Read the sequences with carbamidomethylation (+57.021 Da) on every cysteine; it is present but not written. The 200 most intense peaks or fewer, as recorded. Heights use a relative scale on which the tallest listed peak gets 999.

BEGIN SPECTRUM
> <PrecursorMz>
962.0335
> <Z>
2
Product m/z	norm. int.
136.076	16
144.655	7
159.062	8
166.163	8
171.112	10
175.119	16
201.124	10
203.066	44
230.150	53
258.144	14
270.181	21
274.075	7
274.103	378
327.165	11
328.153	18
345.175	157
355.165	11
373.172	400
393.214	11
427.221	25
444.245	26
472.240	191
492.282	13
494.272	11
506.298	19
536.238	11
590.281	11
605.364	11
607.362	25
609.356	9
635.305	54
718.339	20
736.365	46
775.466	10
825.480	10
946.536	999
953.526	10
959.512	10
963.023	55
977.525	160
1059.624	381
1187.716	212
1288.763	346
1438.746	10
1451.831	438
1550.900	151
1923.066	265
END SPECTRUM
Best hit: SDAVVYTKIPIEIGVYR (prob. 0.99)
Mods: none; Calculated mass: 1922.0513 Da; Intensity explained: 94%; Bond coverage: 11 of 16; Taxon: Nitrososphaera viennensis; Order not fixed by the main ion series: S1-D2, P10-E12, G14-Y16
Annotation: 136.08 imm. Y, 171.11 int AV, 175.12 y1, 203.07 b2, 230.15 int TK, 270.18 int AVV, 274.10 b3, 345.18 a4, 355.17 b4-H2O, 373.17 b4, 393.21 int YTK, 444.25 a5, 472.24 b5, 492.28 int VYTK, 494.27 y4, 506.30 int YTKI, 607.36 y5, 635.31 b6, 718.34 b7-H2O, 825.48 y14++, 946.54 y8, 953.53 precursor-NH3++, 959.51 b9-H2O, 977.53 b9, 1059.62 y9, 1187.72 y10, 1288.76 y11, 1451.83 y12, 1550.90 y13, 1923.07 precursor

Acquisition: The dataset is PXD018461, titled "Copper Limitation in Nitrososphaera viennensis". The sample originates from Nitrososphaera viennensis EN76. Sample details: strain: EN76; material: cells; treatment: copper limitation (TETA chelator); time: 13 days; extract: TRIzol protein extract. Proteins were digested with trypsin. MS used: Q Exactive Plus. Processing: isotope clusters collapsed and converted to charge 1; other peaks left as measured.